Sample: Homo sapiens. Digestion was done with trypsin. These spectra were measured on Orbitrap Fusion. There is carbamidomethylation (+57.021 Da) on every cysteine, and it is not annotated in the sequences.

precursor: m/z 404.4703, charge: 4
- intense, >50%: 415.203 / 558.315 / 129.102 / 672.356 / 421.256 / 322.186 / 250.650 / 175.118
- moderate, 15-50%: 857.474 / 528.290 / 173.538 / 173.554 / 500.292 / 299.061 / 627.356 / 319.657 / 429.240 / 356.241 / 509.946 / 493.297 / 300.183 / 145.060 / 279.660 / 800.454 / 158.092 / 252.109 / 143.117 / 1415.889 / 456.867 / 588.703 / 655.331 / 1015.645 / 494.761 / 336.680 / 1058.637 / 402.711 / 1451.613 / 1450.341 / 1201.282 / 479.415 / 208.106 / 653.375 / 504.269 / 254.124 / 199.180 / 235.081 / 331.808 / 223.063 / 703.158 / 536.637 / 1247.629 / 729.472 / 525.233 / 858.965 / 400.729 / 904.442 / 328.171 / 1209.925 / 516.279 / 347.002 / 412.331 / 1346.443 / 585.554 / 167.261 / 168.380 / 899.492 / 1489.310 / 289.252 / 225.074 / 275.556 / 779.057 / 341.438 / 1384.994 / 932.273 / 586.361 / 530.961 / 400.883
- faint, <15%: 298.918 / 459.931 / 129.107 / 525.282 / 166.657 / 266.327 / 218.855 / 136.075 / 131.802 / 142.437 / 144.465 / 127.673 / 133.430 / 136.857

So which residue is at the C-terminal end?
It is arginine (R).

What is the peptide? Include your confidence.
1) SGNRIVMGKNHVFR, near certain

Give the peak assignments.
b2+: 145.06
y1-NH3+: 158.09
y1+: 175.12
b4++: 208.11
y4++: 279.66
y2+: 322.19
y5-NH3++: 328.17
y5++: 336.68
y6++: 400.73
b4+: 415.20
y3+: 421.26
y7++: 429.24
y8++: 494.76
a5+: 500.29
y13+++: 509.95
b5+: 528.29
y4+: 558.32
b6+: 627.36
y5-NH3+: 655.33
y5+: 672.36
y6+: 800.45
y7+: 857.47

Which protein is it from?
Kinesin-like protein KIF1C (KIF1C, O43896), residues 583 to 596.

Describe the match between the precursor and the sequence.
Using the theoretical m/z of 404.4716, one obtains an error of -3.2 ppm.

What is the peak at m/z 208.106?
m/z 208.106 = b4++; the first 4 residues (SGNR), charge 2+.